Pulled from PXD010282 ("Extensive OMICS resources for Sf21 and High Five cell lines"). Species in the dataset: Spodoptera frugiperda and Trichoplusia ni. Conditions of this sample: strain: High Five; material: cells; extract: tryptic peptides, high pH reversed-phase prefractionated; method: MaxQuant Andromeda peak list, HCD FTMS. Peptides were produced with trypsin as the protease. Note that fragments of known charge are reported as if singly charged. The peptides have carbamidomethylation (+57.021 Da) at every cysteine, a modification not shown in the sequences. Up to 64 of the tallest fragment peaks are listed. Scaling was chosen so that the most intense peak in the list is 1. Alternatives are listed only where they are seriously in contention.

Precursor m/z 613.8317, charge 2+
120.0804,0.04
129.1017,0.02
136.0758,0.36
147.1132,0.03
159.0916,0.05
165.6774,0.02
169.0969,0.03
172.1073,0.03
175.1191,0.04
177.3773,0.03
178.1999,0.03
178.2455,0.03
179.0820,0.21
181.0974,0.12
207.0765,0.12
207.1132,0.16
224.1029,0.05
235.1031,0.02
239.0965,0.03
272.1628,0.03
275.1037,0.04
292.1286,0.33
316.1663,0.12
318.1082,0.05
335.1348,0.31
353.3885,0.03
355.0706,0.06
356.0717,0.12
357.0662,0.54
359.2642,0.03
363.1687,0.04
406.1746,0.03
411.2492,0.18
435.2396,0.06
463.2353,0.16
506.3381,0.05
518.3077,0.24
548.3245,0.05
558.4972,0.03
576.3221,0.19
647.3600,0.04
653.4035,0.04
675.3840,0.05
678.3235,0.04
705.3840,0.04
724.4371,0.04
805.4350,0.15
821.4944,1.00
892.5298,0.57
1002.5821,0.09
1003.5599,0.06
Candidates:
1. [+43.0058]-YQAPAFFLVK (likely)
Peaks accounted for:
147.1132 → y1 +K
359.2642 → y3 +LV
506.3381 → y4 +F
653.4035 → y5 +F
724.4371 → y6 +A
821.4944 → y7 +P
411.2492 → y7²⁺
892.5298 → y8 +A
207.0765 → b1 +[+43.0058]-Y
335.1348 → b2 +Q
406.1746 → b3 +A
129.1017 → y1-H2O
1003.5599 → y9-NH3
318.1082 → b2-NH3
179.0820 → a1
169.0969 → int AP
316.1663 → int PAF
463.2353 → int PAFF
576.3221 → int PAFFL
675.3840 → int PAFFLV
120.0804 → Imm-F
136.0758 → Imm-Y